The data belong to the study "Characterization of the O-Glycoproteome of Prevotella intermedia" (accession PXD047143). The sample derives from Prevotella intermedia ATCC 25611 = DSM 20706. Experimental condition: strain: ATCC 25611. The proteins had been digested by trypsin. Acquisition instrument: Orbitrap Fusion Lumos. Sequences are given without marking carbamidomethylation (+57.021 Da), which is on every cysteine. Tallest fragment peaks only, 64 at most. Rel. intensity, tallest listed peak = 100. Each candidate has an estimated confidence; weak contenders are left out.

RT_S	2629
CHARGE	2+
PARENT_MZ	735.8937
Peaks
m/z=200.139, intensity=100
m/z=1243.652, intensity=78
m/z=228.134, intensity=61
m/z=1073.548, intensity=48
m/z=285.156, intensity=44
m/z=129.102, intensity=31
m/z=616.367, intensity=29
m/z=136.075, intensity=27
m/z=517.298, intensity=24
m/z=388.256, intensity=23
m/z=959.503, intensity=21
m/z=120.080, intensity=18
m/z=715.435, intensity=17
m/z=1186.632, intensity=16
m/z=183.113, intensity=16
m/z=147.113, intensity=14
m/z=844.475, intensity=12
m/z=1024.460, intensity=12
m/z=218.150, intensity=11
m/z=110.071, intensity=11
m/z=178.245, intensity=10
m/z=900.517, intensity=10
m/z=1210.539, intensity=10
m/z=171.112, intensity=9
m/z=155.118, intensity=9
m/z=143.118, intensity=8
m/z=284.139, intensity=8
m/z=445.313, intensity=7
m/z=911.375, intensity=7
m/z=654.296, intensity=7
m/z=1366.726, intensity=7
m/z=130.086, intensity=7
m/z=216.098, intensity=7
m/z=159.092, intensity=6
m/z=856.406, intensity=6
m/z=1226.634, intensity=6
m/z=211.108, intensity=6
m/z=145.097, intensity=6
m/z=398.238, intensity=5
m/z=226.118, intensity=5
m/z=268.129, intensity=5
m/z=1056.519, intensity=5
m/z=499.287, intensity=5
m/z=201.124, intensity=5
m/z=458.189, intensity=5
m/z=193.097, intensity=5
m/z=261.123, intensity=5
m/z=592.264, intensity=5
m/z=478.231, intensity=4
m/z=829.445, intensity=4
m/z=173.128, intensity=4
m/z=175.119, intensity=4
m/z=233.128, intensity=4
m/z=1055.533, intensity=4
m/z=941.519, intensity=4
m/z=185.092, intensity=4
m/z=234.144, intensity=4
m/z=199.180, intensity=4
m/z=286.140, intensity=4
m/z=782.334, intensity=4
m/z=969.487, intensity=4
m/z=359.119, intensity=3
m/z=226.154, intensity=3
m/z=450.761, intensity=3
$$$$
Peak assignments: {"200.14": "a2", "1243.65": "y12", "228.13": "b2", "1073.55": "y10", "285.16": "b3", "129.10": "y1-H2O", "616.37": "y6", "517.30": "y5", "388.26": "y4", "959.50": "y9", "715.44": "y7", "1186.63": "y11", "147.11": "y1", "844.48": "y8", "218.15": "y2", "171.11": "int LG", "143.12": "int LG-CO", "130.09": "y1-NH3", "1226.63": "y12-NH3", "211.11": "b2-NH3", "398.24": "b4", "268.13": "b3-NH3", "1056.52": "y10-NH3", "499.29": "y5-H2O", "201.12": "y2-NH3", "458.19": "int NDEV", "1055.53": "y10-H2O", "286.14": "int VEG", "359.12": "int NDE"}
Top candidate: NLGLNDEVVEGLAK
Est. probability: 99%
Modified residues: none | Formula: C63H107N17O23 | Monoisotopic mass: 1469.7726 Da | Precursor error: +0.2 ppm | Backbone bonds with an ion: 11 of 13 | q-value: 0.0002 | Termini: one end was not made by the enzyme | Order not fixed by the main ion series: N1-L2, G11-L12